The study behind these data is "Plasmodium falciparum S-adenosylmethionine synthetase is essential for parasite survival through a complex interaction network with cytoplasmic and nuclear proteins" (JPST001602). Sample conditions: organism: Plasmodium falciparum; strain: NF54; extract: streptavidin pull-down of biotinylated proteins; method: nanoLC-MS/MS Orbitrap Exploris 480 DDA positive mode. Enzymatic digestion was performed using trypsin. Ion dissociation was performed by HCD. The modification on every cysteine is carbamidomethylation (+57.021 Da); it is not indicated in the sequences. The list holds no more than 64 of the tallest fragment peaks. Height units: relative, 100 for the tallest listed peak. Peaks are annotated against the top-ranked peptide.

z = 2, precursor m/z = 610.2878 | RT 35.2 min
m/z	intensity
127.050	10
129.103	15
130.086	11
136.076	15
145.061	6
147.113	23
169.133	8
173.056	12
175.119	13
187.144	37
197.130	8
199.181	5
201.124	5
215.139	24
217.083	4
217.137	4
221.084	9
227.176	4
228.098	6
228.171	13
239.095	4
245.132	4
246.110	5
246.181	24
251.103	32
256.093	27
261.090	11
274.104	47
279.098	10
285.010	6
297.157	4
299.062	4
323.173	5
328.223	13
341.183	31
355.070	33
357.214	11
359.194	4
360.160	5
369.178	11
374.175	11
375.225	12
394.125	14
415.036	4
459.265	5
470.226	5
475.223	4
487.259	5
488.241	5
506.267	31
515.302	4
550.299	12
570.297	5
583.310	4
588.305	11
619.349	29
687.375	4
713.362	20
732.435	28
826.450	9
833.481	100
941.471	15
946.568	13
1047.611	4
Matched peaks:
251.103 → a2
713.362 → y5
941.471 → y7
136.076 → imm(Y)
394.125 → b3
175.119 → y1
550.299 → y4
261.090 → b2-H2O
279.098 → b2
826.450 → y6
Possible sequences: {"DYDLYFLDR": "very strong, 99%"}
Mods: none; Molecular formula: C57H78N12O18; Precursor mass error: +4.4 ppm; Intensity explained: 17%; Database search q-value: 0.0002; Order taken from the database: D1-Y2, F6-D8
Likely also present: GDTITLIMEVK, charge 2, m/z 610.34; its peaks: y1 147.113, b2 173.056, y2 246.181, b3 274.104, y3 375.225, y4 506.267, y5 619.349, y6 732.435, y7 833.481, y8 946.568, y9 1047.611